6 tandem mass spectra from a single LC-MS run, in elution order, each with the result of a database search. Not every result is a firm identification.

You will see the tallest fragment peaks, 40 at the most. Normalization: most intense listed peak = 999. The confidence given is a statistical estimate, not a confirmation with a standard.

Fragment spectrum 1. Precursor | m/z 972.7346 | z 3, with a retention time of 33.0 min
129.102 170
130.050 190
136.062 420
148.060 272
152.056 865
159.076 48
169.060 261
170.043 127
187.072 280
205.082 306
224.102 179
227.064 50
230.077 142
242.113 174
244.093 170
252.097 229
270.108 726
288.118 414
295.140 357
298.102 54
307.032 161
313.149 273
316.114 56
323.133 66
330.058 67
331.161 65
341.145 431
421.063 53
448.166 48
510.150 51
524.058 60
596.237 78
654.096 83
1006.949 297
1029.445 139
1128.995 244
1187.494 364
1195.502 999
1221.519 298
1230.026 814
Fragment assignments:
270.11: b_3-H2O
341.15: b_4-H2O
288.12: b_3
1187.49: y_21++
205.08: y_2
187.07: b_2
148.06: y_1
169.06: b_2-H2O
130.05: y_1-H2O
316.11: y_3-H2O
448.17: y_4
159.08: a_2
Hits:
1. EGTAPSENGETKAEEAQKTES[Phospho]VDNEGE (25%)
2. EGTAPSENGETKAEEAQKT[Phospho]ESVDNEGE (10%)
3. EGTAPS[Phospho]ENGETKAEEAQKTESVDNEGE (10%)
4. EGTAPSENGET[Phospho]KAEEAQKTESVDNEGE (10%)
5. anything else (45%)
The fragments leave the site open.

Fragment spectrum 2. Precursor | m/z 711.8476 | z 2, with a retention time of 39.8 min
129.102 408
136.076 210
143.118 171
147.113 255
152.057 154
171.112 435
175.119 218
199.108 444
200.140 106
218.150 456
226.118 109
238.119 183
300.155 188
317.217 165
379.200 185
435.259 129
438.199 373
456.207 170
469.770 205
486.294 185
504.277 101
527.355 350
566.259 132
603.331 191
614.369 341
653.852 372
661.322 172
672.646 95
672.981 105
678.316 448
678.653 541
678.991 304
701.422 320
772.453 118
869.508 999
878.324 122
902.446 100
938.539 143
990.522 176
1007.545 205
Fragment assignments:
869.51: y_9
218.15: y_2
199.11: b_2
171.11: a_2
129.10: y_1-H2O
527.36: y_5
701.42: y_7
147.11: y_1
469.77: y_10-H3PO4++
300.16: b_3
661.32: y_13++
456.21: b_5-H3PO4
317.22: y_3
938.54: y_10-H3PO4
435.26: y_9++
878.32: b_9-H2O
772.45: y_8
200.14: y_2-H2O
Hits:
1. TPTSS[Phospho]PASSPLVAK (95%)

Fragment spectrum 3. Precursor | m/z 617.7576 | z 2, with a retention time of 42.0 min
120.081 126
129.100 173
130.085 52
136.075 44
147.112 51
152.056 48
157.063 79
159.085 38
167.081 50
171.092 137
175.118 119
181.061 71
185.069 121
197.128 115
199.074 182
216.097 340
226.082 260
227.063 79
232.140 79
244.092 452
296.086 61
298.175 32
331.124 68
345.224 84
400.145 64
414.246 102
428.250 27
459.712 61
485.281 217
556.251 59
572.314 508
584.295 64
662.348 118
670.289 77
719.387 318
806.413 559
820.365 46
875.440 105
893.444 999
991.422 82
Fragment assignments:
893.44: y_9-H3PO4
806.41: y_8-H3PO4
572.31: y_6-H3PO4
244.09: b_2
216.10: a_2
719.39: y_7-H3PO4
226.08: b_2-H2O
485.28: y_5-H3PO4
120.08: Imm-F
175.12: y_1
414.25: y_4-H3PO4
345.22: y_3
991.42: y_9
232.14: y_2
227.06: b_2-NH3
670.29: y_6
331.12: b_3
400.15: b_4-H2O
Hits:
1. NESSFSAS[Phospho]LGR (98%)

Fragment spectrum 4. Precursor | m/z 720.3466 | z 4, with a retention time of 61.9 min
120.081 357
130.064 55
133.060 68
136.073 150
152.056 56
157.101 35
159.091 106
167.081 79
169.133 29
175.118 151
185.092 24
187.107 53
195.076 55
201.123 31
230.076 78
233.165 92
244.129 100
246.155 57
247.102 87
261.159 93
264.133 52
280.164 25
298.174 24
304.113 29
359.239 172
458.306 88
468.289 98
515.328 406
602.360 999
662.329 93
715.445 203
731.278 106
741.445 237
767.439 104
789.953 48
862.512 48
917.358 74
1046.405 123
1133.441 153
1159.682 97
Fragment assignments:
602.36: y_6
515.33: y_5
120.08: Imm-F
741.45: y_14++
715.45: y_7
359.24: y_3
1133.44: b_9
175.12: y_1
1046.41: b_8
159.09: Imm-W
731.28: b_6
244.13: b_2
1159.68: y_11
261.16: internal FI
233.17: internal FI-CO
458.31: y_4
167.08: internal SP-H2O
917.36: b_7
246.16: y_2
862.51: y_8
201.12: internal TV
280.16: internal PTV-H2O
298.17: internal PTV
185.09: internal SP
Hits:
1. DKDDQEWESPS[Phospho]PPKPTVFISGVIAR (90%)
2. DKDDQEWES[Phospho]PSPPKPTVFISGVIAR (5%)
The fragments leave the site open.

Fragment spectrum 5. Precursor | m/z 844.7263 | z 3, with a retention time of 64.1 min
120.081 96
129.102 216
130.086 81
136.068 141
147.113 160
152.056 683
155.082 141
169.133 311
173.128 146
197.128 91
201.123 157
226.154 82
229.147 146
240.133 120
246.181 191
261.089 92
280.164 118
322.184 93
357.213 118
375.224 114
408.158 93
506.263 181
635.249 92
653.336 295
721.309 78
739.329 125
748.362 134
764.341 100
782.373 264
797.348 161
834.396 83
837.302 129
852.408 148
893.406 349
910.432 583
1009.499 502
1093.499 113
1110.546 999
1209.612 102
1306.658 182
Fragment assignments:
1110.55: y_9
910.43: y_7
1009.50: y_8
893.41: y_7-NH3
169.13: internal PV-CO
653.34: y_5
782.37: y_6
129.10: y_1-H2O
246.18: y_2
1306.66: y_11
506.26: y_4
147.11: y_1
201.12: internal LS
173.13: internal LS-CO
155.08: internal GP
837.30: b_7-NH3
240.13: b_2-NH3
357.21: y_3-H2O
375.22: y_3
1209.61: y_10
120.08: b_2-H2O++
408.16: internal EFM
261.09: internal ME
635.25: b_5-NH3
197.13: internal PV
130.09: y_1-NH3
Hits:
1. QKS[Phospho]LDSDLSDGPVTVQEFMEVK (60%)
2. QKSLDS[Phospho]DLSDGPVTVQEFMEVK (30%)
3. QKSLDSDLS[Phospho]DGPVTVQEFMEVK (10%)
The fragments leave the site open.

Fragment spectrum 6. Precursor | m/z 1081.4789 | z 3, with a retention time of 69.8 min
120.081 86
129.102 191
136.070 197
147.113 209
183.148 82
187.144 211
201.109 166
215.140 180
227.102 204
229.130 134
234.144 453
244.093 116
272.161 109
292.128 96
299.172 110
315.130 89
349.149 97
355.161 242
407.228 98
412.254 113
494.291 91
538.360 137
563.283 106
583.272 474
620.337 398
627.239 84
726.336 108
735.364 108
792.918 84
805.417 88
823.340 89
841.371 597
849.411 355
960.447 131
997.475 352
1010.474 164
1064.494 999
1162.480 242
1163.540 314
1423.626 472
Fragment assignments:
1064.49: y_10-H3PO4
841.37: b_7
583.27: internal PEQLD
1423.63: b_12
234.14: y_2
620.34: y_6-H3PO4
849.41: y_8-H3PO4
355.16: internal PEQ
1162.48: y_10
187.14: a_2
147.11: y_1
227.10: internal PE
129.10: y_1-H2O
215.14: b_2
244.09: internal EN
272.16: b_3
726.34: b_6
735.36: y_7-H3PO4
563.28: b_5
349.15: internal GYQ
292.13: internal YQ
494.29: y_4
315.13: internal AEN
120.08: Imm-F
Hits:
1. TLGYQYDPEQLDLAENMVSQNDGS[Phospho]FISK (90%)

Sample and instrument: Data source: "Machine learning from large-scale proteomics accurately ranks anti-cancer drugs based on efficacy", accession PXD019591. The sample was sourced from Homo sapiens. The sample: material: cancer cell line. Peptides were produced with trypsin as the protease. Measured on Q Exactive Plus.